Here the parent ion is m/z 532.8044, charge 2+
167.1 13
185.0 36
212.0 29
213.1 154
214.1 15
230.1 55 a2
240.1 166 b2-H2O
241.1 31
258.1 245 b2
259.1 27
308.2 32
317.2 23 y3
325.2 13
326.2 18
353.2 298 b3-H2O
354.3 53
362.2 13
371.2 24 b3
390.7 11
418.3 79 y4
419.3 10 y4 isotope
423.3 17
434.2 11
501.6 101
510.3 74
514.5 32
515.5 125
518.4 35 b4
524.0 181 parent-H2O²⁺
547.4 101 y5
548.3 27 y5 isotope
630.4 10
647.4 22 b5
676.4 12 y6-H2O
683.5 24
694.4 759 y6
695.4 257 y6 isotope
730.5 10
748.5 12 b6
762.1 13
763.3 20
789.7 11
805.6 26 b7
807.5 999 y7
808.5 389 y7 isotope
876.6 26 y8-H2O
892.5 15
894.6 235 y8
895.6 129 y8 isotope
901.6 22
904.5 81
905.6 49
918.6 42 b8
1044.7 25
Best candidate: (cam)-LSIFETGIK - weak
Precursor neutral mass: 1063.594 Da

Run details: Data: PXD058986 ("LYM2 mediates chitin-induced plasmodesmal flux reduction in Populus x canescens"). The sample under study is from Populus tremula x Populus alba. Digestion was done with trypsin. The measurements were made on LTQ Orbitrap Velos. Low-resolution MS/MS; allow 0.5 m/z on fragment masses.